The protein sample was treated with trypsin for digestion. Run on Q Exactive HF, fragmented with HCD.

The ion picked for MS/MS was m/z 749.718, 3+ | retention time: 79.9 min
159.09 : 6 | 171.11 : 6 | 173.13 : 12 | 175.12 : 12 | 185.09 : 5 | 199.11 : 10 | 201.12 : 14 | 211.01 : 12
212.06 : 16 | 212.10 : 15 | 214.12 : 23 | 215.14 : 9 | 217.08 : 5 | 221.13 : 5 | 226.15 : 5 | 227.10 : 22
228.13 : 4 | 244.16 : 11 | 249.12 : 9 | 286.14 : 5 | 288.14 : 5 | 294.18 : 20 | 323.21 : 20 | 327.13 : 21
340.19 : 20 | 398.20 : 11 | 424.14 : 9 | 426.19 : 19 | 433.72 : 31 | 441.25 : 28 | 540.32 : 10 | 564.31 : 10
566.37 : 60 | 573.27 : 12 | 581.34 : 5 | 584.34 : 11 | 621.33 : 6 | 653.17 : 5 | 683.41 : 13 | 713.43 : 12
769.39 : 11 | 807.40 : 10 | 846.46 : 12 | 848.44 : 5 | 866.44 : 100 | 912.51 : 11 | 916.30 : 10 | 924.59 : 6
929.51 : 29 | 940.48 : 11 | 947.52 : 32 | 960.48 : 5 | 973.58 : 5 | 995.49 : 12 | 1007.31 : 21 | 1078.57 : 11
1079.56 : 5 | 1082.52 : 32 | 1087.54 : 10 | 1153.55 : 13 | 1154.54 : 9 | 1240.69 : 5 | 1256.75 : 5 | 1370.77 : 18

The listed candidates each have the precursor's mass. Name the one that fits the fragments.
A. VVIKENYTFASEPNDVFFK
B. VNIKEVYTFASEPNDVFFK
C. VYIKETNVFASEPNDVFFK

Answer: B
Matched b and y ions per candidate: 13 for A, 15 for B and 12 for C.

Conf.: 99%
Labelled peaks: 199.11: int EP-CO, 212.10: int PN, 214.12: b2, 217.08: int SE, 221.13: y3 2+, 227.10: int EP, 228.13: int NI, 249.12: int TF, 294.18: y2, 327.13: int PND, 433.72: y7 2+, 441.25: y3, 540.32: y4, 573.27: int PNDVF, 584.34: b5, 683.41: b6, 769.39: y6, 846.46: b7, 848.44: y7-H2O, 866.44: y7, 929.51: b8-H2O, 947.52: b8, 995.49: y8, 1082.52: y9, 1153.55: y10